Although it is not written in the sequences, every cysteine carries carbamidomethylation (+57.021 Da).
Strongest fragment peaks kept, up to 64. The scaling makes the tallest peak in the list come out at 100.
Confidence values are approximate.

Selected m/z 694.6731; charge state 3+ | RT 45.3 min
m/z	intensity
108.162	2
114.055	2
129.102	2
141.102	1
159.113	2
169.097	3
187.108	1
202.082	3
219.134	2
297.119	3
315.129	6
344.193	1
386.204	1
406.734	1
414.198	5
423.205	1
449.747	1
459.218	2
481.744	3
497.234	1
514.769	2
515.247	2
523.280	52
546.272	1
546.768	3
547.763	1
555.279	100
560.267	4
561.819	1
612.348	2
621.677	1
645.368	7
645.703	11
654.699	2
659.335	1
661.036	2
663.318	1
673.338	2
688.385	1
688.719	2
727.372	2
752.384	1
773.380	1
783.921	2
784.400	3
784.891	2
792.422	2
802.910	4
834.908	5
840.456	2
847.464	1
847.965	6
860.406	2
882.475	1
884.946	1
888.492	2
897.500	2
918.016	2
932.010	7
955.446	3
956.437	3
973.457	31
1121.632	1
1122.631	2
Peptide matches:
  [Acetyl]-ASNVTNKTDPRSM[Oxidation]NSRVF - 90%
Calculated monoisotopic mass: 2080.9960 Da
Share of listed intensity explained: 70%
Backbone bonds with an ion: 6 of 17
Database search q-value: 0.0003
From protein: Heterogeneous nuclear ribonucleoproteins C1/C2 (HNRNPC, P07910)
Location: 2-19
Peak labels: 555.279 [y9++]; 663.318 [y11++]; 834.908 [y14++]; 114.055 [b1]; 315.129 [b3]; 414.198 [b4]; 515.247 [b5]; 973.457 [b9]; 523.280 [y9-CH4SO++]; 546.272 [y9-H2O++]; 546.768 [y9-NH3++]; 802.910 [y14-CH4SO++]; 297.119 [b3-H2O]; 497.234 [b5-H2O]; 955.446 [b9-H2O]; 956.437 [b9-NH3]; 386.204 [a4]; 673.338 [parent-CH4SO+++]; 202.082 [internal SN]; 344.193 [internal TNK]; 459.218 [internal NKTD]

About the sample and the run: Species of origin: Homo sapiens. Experimental condition: material: prefrontal cortex, sarkosyl-insoluble filament extract; clinical group: FTLD-TDP type C; extract: sarkosyl-insoluble, chymotrypsin digest; fraction: 3. The proteins were cleaved with chymotrypsin. Note that the data were acquired on Q Exactive Plus with HCD fragmentation.